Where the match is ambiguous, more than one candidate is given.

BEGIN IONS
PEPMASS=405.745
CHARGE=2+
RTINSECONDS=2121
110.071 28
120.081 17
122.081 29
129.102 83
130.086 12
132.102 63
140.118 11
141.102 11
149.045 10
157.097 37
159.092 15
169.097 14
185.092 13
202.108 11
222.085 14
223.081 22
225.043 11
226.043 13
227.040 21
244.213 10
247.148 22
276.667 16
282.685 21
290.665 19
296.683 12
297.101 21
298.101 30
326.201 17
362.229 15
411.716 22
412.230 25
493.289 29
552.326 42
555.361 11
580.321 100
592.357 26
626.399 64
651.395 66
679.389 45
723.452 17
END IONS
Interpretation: SPARPAVL - 0.99
Backbone bonds with an ion: 6 of 7 | Observed mass: 809.475 Da
Identified fragments: 132.10 y1, 157.10 a2, 185.09 b2, 290.67 b6++, 362.23 y7++, 412.23 b4, 493.29 internal PARPA, 552.33 a6, 555.36 y5, 580.32 b6, 592.36 internal PARPAV, 626.40 y6, 651.40 a7, 679.39 b7, 723.45 y7

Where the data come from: The sample was obtained from Homo sapiens. Conditions of this sample: clinical group: metastatic ovarian cancer; extract: HLA class I immunopeptidome. No protease digestion was performed before the peptides were measured. Instrument and fragmentation method: Orbitrap Eclipse, HCD.